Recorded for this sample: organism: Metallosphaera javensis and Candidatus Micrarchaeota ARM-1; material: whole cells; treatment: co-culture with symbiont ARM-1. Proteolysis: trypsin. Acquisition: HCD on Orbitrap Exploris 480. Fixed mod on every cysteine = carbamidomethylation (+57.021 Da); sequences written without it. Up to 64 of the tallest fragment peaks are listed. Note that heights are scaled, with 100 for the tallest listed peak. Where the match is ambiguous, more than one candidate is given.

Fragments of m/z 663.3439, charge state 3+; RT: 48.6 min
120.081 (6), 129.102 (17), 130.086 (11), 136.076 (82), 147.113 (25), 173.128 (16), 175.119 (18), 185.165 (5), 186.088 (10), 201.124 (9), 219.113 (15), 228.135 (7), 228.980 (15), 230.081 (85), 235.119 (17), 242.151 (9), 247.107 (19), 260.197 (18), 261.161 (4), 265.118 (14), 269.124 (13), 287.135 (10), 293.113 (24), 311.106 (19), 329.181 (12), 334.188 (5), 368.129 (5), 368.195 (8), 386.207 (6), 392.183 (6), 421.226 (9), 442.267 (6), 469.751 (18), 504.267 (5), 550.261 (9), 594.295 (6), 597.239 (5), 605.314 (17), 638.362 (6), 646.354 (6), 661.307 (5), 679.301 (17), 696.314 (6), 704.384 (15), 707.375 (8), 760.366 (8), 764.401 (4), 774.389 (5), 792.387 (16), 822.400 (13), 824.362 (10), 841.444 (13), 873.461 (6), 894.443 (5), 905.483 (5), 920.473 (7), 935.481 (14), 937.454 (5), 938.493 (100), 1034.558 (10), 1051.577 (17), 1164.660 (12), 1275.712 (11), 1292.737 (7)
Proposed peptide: YM(ox)GQTVQIIPHVTDEIK [very high]
Precursor error: +0.7 ppm
Explained intensity: 67%
Cleavages seen: 13 of 16
Measured neutral mass: 1987.010 Da
Stretches of unproven order: Y1-M2, Q4-T5, D14-E15
Explained peaks: 147.113 y(1)+; 260.197 y(2)+; 504.267 y(4)+; 605.314 y(5)+; 704.384 y(6)+; 841.444 y(7)+; 421.226 y(7)++; 938.493 y(8)+; 469.751 y(8)++; 1051.577 y(9)+; 1164.660 y(10)+; 1292.737 y(11)+; 311.106 b(2)+; 368.129 b(3)+; 597.239 b(5)+; 824.362 b(7)+; 937.454 b(8)+; 129.102 y(1)-H2O+; 130.086 y(1)-NH3+; 920.473 y(8)-H2O+; 1034.558 y(9)-NH3+; 1275.712 y(11)-NH3+; 247.107 b(2)-CH4SO+; 760.366 b(7)-CH4SO+; 173.128 int(TV-CO); 186.088 int(GQ); 201.124 int(TV); 228.135 int(VQ); 235.119 int(PH); 242.151 int(QI); 269.124 int(GQT-H2O); 287.135 int(GQT); 329.181 int(QTV); 334.188 int(PHV); 386.207 int(GQTV); 442.267 int(TVQI); 550.261 int(PHVTD); 679.301 int(PHVTDE); 136.076 immonium Y